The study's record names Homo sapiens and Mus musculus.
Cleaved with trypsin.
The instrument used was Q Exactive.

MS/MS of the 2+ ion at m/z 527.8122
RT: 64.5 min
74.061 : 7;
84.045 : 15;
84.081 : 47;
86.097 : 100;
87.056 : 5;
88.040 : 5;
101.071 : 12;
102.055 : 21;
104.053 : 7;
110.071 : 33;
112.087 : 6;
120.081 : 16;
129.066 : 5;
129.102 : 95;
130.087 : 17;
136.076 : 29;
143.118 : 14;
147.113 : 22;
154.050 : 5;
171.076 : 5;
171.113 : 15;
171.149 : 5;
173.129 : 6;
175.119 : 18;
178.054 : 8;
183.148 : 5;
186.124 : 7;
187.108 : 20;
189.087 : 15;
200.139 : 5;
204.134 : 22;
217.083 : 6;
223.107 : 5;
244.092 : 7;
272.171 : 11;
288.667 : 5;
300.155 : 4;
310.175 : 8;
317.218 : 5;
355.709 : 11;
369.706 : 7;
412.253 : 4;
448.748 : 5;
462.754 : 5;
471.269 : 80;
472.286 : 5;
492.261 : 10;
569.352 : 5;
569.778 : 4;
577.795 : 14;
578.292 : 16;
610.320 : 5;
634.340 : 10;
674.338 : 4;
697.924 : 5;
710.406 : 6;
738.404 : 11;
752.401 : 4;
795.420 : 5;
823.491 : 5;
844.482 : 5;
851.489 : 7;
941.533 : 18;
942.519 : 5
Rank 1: IPGRQWIGK
Est. probability: 0.98
Chemical formula: C49H79N15O11
Calculated mass: 1053.6083 Da
Precursor error: +1.4 ppm
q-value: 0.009
Precursor neutral mass: 1053.610 Da
Assignments: 84.045 (imm. Q-NH3); 84.081 (imm. K-NH3); 86.097 (imm. L/I); 101.071 (imm. Q); 112.087 (imm. R-NH3); 129.102 (y1-H2O); 130.087 (y1-NH3); 147.113 (y1); 183.148 (a2); 186.124 (y2-H2O); 187.108 (y2-NH3); 204.134 (y2); 317.218 (y3); 369.706 (b6++); 462.754 (y8-NH3++); 471.269 (y8++); 710.406 (a6); 738.404 (b6); 823.491 (a7); 844.482 (y7); 851.489 (b7); 941.533 (y8)